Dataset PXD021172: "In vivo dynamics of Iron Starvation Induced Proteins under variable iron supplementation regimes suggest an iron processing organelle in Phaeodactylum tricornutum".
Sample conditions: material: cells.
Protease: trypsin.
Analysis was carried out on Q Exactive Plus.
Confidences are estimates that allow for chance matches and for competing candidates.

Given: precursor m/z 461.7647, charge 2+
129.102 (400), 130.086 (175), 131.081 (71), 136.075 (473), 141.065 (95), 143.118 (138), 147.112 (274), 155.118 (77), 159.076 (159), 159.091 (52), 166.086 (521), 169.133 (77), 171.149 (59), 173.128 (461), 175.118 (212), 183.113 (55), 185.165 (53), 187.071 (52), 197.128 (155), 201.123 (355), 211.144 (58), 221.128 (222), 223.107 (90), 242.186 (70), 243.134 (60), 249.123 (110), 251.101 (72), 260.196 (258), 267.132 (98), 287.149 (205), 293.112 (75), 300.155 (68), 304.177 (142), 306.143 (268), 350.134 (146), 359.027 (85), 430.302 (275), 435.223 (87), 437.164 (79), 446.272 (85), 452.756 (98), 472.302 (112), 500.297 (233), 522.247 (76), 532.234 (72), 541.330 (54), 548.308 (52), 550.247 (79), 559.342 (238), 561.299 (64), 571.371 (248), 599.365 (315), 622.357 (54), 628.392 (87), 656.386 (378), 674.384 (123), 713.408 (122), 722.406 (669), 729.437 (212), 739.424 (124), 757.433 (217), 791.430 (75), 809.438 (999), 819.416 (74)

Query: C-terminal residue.
K = lysine.

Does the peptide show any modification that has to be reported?
None to report.

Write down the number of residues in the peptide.
8 residues in total.

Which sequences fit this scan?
{"LSYEGLLK": "secure"}

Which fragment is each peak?
ion	m/z
y1	147.112
y2	260.196
y4	430.302
y5	559.342
y6	722.406
y7	809.438
b2	201.123
b5	550.247
y1-H2O	129.102
y1-NH3	130.086
y2-H2O	242.186
y5-H2O	541.330
y7-H2O	791.430
b2-H2O	183.113
b5-H2O	532.234
a2	173.128
precursor-H2O 2+	452.756
internal EG-CO	159.076
internal EG	187.071
internal SY-CO	223.107
internal SY	251.101
internal YE	293.112
internal EGL	300.155
internal YEG	350.134
internal SYEG	437.164
immonium Y	136.075

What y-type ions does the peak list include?
y1, y2, y4, y5, y6 and y7.

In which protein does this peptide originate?
Uncharacterized protein (PHATRDRAFT_47215, B7G2V7), residues 219 to 226; it is shared, with other genes numbering 2.

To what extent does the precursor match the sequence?
Expected m/z 461.7658; deviation -2.5 ppm.